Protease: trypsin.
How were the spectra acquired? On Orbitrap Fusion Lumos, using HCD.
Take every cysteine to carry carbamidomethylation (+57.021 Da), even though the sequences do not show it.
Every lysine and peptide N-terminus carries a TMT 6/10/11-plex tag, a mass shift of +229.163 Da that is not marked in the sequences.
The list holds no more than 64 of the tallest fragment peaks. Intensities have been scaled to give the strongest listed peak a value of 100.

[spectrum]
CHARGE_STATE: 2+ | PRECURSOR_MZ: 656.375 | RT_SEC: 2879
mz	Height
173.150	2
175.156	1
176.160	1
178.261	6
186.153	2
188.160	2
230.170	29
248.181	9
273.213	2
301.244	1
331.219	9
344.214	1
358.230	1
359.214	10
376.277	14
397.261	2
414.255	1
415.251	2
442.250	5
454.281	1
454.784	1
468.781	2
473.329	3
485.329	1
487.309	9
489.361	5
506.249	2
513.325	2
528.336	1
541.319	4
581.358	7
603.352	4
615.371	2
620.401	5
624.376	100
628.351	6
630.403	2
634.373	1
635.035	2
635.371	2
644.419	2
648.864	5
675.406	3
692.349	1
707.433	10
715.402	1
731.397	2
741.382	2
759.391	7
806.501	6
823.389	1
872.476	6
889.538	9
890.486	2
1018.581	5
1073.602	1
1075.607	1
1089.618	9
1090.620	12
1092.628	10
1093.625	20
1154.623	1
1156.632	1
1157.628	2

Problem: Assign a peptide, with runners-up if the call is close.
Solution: EM[+15.9949]VSMLK
Estimated confidence: 0.99

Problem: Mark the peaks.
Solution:
230.170: cleaved tag
331.219: a1
359.214: b1
376.277: y1
442.250: b2-CH4SO
489.361: y2
506.249: b2
541.319: b3-CH4SO
620.401: y3
624.376: parent-CH4SO²⁺
628.351: b4-CH4SO
692.349: b4
707.433: y4
759.391: b5-CH4SO
806.501: y5
823.389: b5
872.476: b6-CH4SO
889.538: y6-CH4SO

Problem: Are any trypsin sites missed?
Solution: There are none.

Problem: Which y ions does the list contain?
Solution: y1, y2, y3, y4 and y5.